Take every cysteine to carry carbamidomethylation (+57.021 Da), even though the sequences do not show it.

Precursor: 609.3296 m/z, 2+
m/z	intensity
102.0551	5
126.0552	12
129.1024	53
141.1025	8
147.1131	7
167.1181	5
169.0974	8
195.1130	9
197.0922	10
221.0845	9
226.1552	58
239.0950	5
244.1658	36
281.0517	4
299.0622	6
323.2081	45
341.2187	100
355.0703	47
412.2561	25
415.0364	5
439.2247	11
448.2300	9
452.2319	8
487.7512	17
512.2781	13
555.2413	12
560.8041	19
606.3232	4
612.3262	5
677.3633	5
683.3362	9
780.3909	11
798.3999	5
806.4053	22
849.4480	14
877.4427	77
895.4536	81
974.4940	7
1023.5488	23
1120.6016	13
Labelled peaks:
| m/z | ion |
|---|---|
| 147.1131 | y1 |
| 244.1658 | y2 |
| 341.2187 | y3 |
| 412.2561 | y4 |
| 798.3999 | y8 |
| 895.4536 | y9 |
| 448.2300 | y9^2+ |
| 1023.5488 | y10 |
| 512.2781 | y10^2+ |
| 1120.6016 | y11 |
| 560.8041 | y11^2+ |
| 195.1130 | b2 |
| 323.2081 | b3 |
| 606.3232 | b6 |
| 677.3633 | b7 |
| 806.4053 | b8 |
| 877.4427 | b9 |
| 439.2247 | b9^2+ |
| 974.4940 | b10 |
| 487.7512 | b10^2+ |
| 129.1024 | y1-H2O |
| 226.1552 | y2-H2O |
| 780.3909 | y8-H2O |
| 167.1181 | a2 |
| 849.4480 | a9 |
| 141.1025 | int(AP-CO) |
| 169.0974 | int(AP) |
| 555.2413 | int(PGEAEA) |
| 102.0551 | E immonium |
Rank 1: PPKPGEAEAPPK
Certainty: confident, 99%
Modifications: none; Theoretical neutral mass: 1216.6452 Da; Matched intensity: 85%; Protein match: BAG family molecular chaperone regulator 3 (BAG3, O95817); Location: 407-418; Neutral mass: 1216.645 Da; Residues whose order the peaks leave open: G5-E6

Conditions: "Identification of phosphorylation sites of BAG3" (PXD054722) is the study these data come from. Sampled organism(s): Homo sapiens. Recorded for this sample: strain: HEK293; material: cells; genotype: BAG3-FLAG + CaMKIIδ(D-S)-Myc overexpression; extract: anti-FLAG immunoprecipitate, BAG3 gel band, trypsin digest. The proteins were cleaved with trypsin. Mass spectrometer: Q Exactive. Fragmentation method: HCD.